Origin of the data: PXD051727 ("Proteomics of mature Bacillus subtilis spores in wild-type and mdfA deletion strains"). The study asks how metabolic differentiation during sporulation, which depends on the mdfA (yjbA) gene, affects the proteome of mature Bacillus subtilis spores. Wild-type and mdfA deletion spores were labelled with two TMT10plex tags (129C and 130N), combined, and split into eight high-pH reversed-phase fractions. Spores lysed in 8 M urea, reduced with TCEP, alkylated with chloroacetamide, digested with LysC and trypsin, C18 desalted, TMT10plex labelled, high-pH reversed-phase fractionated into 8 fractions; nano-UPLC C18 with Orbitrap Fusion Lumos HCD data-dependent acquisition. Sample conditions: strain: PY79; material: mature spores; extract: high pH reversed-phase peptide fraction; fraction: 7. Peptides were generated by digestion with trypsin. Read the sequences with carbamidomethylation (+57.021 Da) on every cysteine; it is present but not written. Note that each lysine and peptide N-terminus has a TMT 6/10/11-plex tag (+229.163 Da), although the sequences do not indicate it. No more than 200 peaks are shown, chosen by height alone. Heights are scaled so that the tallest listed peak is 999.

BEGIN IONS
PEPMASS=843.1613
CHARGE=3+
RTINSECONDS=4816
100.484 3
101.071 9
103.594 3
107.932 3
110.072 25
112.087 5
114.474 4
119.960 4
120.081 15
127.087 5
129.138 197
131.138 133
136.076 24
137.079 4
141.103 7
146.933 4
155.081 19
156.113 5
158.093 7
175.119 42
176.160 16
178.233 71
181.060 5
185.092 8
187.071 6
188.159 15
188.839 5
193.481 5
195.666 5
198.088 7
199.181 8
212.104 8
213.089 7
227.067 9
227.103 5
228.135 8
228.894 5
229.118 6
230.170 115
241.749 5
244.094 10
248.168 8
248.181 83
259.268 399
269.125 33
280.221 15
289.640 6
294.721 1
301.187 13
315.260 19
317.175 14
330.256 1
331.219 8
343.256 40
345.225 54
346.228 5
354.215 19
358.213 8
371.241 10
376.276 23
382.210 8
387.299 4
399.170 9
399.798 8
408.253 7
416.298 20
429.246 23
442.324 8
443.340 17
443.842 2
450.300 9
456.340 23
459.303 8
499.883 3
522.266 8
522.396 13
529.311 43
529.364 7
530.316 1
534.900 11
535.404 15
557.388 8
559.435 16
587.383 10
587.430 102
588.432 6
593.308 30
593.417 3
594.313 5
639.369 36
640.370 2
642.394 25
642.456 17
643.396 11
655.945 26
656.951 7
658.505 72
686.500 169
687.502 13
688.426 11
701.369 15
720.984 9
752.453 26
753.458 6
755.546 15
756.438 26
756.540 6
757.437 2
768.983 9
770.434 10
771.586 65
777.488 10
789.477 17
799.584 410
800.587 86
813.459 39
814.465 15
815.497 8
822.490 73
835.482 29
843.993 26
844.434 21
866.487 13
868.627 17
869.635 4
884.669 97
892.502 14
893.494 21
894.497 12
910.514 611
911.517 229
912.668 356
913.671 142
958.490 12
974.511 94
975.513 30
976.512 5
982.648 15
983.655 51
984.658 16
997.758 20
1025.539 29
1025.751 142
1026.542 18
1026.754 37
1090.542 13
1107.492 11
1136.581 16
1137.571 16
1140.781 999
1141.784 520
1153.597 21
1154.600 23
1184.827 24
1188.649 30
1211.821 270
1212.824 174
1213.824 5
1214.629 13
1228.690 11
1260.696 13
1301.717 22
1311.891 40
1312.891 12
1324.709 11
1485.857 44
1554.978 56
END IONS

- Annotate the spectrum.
  175.119 [y1], 593.308 [y5], 974.511 [y9], 587.430 [b1], 686.500 [b2], 799.584 [b3], 912.668 [b4], 1025.751 [b5], 1140.781 [b6], 1211.821 [b7], 655.945 [b8++], 777.488 [b10++], 158.093 [y1-NH3], 371.241 [y3-CH4SO], 529.311 [y5-CH4SO], 642.394 [y6-CH4SO], 756.438 [y7-CH4SO], 813.459 [y8-CH4SO], 910.514 [y9-CH4SO], 1025.539 [y10-CH4SO], 1153.597 [y11-CH4SO], 768.983 [b10-NH3++], 559.435 [a1], 658.505 [a2], 771.586 [a3], 884.669 [a4], 997.758 [a5], 127.087 [internal PG-CO], 155.081 [internal PG], 185.092 [internal DP-CO], 187.071 [internal DA], 213.089 [internal DP], 228.135 [internal VQ], 229.118 [internal ID], 244.094 [internal QD], 269.125 [internal PGN], 382.210 [internal PGNL], 101.071 [imm(Q)], 112.087 [imm(R-NH3)], 230.170 [tag ion], 129.138 [reporter ion], 131.138 [reporter ion], 530.316 [y5-CH4SO isotope], 588.432 [b1 isotope], 594.313 [y5 isotope], 643.396 [y6-CH4SO isotope], 687.502 [b2 isotope], 757.437 [y7-CH4SO isotope], 800.587 [b3 isotope], 814.465 [y8-CH4SO isotope], 911.517 [y9-CH4SO isotope], 913.671 [b4 isotope], 975.513 [y9 isotope], 976.512 [y9 2nd isotope], 1026.542 [y10-CH4SO isotope], 1026.754 [b5 isotope], 1141.784 [b6 isotope], 1154.600 [y11-CH4SO isotope], 1212.824 [b7 isotope], 1213.824 [b7 2nd isotope]

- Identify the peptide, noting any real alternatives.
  {"KVLLIDAVQDPGNLGTM(ox)IR": "99%"}

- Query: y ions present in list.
  y1, y5 and y9.

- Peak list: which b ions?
  b1, b2, b3, b4, b5, b6, b7, b8 and b10.